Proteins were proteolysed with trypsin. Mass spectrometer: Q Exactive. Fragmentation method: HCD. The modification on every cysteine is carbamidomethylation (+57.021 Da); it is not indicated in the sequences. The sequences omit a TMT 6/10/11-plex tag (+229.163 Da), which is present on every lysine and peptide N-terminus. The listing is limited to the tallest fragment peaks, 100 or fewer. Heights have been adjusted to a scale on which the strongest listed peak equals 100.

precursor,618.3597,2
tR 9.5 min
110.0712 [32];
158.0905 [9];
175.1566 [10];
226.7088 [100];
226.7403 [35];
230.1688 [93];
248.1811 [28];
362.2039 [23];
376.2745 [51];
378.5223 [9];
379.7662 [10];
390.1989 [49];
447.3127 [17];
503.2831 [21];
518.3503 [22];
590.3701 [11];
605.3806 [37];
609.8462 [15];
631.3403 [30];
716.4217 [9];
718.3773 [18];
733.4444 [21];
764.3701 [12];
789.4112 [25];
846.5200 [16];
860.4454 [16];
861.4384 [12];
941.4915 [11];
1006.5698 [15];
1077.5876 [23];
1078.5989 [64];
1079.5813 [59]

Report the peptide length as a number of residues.
Residues: 7.

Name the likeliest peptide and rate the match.
1. CLQSAAK - 0.99

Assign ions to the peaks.
230.1688 (cleaved tag) | 376.2745 (y1) | 390.1989 (b1) | 605.3806 (y4) | 631.3403 (b3) | 789.4112 (b5) | 362.2039 (a1) | 518.3503 (y3) | 503.2831 (b2) | 733.4444 (y5) | 718.3773 (b4) | 447.3127 (y2) | 846.5200 (y6) | 860.4454 (b6) | 609.8462 (parent-NH3 2+) | 861.4384 (b6 M+1) | 716.4217 (y5-NH3)

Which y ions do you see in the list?
y1, y2, y3, y4, y5 and y6.

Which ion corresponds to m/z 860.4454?
You are looking at b6 at m/z 860.4454, which corresponds to the first 6 residues (CLQSAA), charge 1+.

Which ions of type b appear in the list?
b1, b2, b3, b4, b5 and b6.

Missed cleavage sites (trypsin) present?
No, none.